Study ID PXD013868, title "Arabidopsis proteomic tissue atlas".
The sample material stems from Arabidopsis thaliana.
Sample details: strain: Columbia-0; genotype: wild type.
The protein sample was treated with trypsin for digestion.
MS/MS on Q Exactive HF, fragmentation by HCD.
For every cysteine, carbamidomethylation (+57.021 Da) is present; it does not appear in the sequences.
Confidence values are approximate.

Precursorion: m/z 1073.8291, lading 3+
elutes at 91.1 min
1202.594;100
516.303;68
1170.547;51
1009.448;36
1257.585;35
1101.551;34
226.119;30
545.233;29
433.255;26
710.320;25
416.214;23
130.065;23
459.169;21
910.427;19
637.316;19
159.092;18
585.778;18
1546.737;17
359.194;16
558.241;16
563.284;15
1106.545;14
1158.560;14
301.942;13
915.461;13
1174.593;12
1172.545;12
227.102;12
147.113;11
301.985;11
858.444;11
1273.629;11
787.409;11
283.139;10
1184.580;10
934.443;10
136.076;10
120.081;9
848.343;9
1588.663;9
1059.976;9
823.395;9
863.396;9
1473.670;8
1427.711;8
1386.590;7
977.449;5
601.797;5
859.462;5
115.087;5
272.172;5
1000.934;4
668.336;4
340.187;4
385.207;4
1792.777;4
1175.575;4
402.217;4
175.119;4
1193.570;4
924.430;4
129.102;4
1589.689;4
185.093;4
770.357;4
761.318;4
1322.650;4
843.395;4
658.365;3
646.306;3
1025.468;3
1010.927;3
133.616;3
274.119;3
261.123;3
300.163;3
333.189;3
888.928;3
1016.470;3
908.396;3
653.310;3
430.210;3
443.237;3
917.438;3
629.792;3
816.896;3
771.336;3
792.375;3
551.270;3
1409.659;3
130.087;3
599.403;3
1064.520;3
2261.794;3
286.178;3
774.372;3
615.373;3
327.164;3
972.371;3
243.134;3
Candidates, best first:
1) YLRPQEAGWTPQGFDSESPYSIM[Oxidation]FGPDK (confident)
PTMs: oxidation on M23; Bond coverage: 20 of 27; Neutral mass: 3218.465 Da; Stretches of unproven order: Y1-R3, P4-Q5, P11-Q12, G13-F14, P19-Y20, P26-D27
Peaks accounted for: 147.113 y1 | 359.194 y3 | 416.214 y4 | 563.284 y5 | 710.320 y6 | 823.395 y7 | 910.427 y8 | 1170.547 y10 | 585.778 y10^2 | 1257.585 y11 | 1473.670 y13 | 1588.663 y14 | 1792.777 y16 | 1009.448 y18^2 | 1059.976 y19^2 | 433.255 b3 | 658.365 b5 | 787.409 b6 | 858.444 b7 | 915.461 b8 | 1101.551 b9 | 551.270 b9^2 | 1202.594 b10 | 601.797 b10^2 | 1427.711 b12 | 917.438 b16^2 | 1025.468 b18^2 | 129.102 y1-18 | 130.087 y1-17 | 1106.545 y10-64 | 1409.659 y13-64 | 977.449 y18-64^2 | 1000.934 y18-17^2 | 385.207 b6-18^2 | 1184.580 b10-18 | 1016.470 b18-18^2 | 1174.593 a10 | 185.093 internal SP | 226.119 internal PQ | 261.123 internal PY | 283.139 internal PQG | 327.164 internal TPQ | 430.210 internal PQGF | 545.233 internal PQGFD | 120.081 imm F | 136.076 imm Y | 159.092 imm W